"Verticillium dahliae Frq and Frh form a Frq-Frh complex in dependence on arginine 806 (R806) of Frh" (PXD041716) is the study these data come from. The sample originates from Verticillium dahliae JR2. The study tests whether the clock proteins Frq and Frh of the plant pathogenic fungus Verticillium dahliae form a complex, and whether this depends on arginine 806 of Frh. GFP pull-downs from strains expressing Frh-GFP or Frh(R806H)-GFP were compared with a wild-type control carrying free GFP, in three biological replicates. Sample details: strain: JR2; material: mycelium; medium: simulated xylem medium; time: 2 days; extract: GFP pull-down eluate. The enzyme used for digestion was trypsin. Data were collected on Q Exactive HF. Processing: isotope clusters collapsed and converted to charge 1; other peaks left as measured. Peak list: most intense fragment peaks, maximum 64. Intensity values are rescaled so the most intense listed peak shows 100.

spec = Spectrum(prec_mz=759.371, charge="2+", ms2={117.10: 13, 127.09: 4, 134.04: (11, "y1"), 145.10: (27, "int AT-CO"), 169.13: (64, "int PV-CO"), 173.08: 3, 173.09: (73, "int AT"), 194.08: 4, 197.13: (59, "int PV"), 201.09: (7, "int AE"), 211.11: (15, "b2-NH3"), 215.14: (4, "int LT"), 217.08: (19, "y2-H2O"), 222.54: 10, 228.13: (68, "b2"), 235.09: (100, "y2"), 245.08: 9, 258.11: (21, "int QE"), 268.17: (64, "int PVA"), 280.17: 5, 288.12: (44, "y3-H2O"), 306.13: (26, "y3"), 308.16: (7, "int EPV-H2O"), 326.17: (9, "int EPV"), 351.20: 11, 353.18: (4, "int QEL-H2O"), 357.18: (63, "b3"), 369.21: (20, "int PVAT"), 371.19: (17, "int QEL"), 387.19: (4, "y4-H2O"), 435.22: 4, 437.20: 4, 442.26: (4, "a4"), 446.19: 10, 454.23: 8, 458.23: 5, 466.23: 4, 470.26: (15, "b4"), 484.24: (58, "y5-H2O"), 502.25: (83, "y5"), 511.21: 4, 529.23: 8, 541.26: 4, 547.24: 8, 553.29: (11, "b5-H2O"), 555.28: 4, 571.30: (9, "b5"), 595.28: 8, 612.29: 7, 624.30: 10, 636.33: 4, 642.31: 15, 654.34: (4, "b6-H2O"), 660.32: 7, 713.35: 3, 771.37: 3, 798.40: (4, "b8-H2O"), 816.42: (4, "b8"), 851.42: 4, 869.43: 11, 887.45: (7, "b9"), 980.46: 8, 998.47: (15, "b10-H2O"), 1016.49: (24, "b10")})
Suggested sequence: VQELTTGSAEPVATN[Deamidated], probability 99%
Mods: deamidation on N15
Molecular formula: C63H104N16O27
Matched intensity: 83%
Measured neutral mass: 1516.727 Da
Residues whose order the peaks leave open: V1-Q2, T6-S8, P11-V12